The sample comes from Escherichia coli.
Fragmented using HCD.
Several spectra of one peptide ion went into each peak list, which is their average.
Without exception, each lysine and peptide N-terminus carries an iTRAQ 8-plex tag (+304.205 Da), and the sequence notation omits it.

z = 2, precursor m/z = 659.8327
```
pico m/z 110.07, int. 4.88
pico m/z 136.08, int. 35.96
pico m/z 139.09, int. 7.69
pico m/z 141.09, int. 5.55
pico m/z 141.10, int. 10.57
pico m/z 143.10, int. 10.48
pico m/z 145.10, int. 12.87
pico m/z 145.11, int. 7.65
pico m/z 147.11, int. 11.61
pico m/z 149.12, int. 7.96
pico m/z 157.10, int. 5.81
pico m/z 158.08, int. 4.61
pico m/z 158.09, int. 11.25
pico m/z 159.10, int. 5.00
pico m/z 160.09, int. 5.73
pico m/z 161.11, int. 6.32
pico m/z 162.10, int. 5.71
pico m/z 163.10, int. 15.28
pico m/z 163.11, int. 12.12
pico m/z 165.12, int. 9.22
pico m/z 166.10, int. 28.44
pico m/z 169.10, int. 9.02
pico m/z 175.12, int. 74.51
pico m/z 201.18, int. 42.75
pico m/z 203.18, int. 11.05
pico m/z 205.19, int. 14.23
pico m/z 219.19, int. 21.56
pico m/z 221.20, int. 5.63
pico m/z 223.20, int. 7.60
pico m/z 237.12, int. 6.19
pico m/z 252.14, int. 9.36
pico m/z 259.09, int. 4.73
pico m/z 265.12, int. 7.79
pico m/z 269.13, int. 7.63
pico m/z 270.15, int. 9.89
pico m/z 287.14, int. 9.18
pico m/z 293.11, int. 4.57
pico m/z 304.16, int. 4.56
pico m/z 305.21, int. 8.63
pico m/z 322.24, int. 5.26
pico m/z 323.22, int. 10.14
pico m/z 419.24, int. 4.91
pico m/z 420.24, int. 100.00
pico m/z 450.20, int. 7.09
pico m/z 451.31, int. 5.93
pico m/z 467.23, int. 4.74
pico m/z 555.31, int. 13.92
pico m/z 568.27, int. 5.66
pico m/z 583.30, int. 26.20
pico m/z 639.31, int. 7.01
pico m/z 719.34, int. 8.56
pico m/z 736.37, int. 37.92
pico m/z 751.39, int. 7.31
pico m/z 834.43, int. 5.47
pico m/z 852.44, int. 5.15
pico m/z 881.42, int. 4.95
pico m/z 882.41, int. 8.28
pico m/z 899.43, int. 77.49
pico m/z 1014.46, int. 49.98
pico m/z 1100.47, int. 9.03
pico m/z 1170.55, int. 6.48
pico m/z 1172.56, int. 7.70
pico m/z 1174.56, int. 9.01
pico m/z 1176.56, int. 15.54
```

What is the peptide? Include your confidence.
- DYPATYER (99%)

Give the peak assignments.
b1: 420.24
y7: 899.43
y1: 175.12
y6: 736.37
imm. Y: 136.08
b2: 583.30
a2: 555.31
y1-NH3: 158.09
internal PA-CO: 141.10
internal PAT: 270.15
internal PAT-H2O: 252.14
y2-NH3: 287.14
internal PA: 169.10
intact tag: 305.21
y6-NH3: 719.34
y7-NH3: 882.41
internal TY: 265.12
b4: 751.39
y5: 639.31
internal TY-CO: 237.12
y4: 568.27
b5-H2O: 834.43
b5: 852.44
y7-H2O: 881.42
y3: 467.23
internal YE: 293.11
y2: 304.16

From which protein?
Respiratory nitrate reductase 1 alpha chain (narG, P09152), residues 892 to 899 (shared; other genes: 1).

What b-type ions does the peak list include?
b1, b2, b4 and b5.

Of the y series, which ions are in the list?
y1, y2, y3, y4, y5, y6 and y7.